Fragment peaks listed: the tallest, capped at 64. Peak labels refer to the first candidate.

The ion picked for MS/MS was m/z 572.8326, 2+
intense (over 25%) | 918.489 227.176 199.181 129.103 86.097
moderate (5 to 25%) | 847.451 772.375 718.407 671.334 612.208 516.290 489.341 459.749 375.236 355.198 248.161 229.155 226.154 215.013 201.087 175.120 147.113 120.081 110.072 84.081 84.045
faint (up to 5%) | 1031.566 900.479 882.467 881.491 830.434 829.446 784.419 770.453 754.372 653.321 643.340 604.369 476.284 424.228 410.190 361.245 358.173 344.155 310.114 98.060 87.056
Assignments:
mz,ion
147.113,y1 +K
248.161,y2 +T
361.245,y3 +L
489.341,y4 +K
604.369,y5 +D
718.407,y6 +N
847.451,y7 +E
424.228,y7++
918.489,y8 +A
459.749,y8++
1031.566,y9 +L
516.290,y9++
227.176,b2 +LL
784.419,b7
129.103,y1-H2O
829.446,y7-H2O
830.434,y7-NH3
900.479,y8-H2O
199.181,a2
201.087,int. AE
358.173,int. NDK
84.045,imm(E-H2O)
84.081,imm(K-NH3)
86.097,imm(L/I)
87.056,imm(N)
Best candidate: LLAENDKLTK, probability 99%
Modified residues: none | Chemical formula: C50H89N13O17 | Theoretical neutral mass: 1143.6499 Da | Explained intensity: 75% | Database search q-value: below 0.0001 | Protein: Uveal autoantigen with coiled-coil domains and ankyrin repeats (Uaca, Q8CGB3) | Organism: Mus musculus | Residues whose order the peaks leave open: none

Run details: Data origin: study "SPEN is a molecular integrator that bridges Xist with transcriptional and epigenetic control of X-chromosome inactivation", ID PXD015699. The sample comes from Mus musculus. Sample conditions: material: nuclear extract; extract: GFP-trap immunoprecipitate. Digestion: trypsin. MS2 spectra: HCD, acquired on Q Exactive HF-X.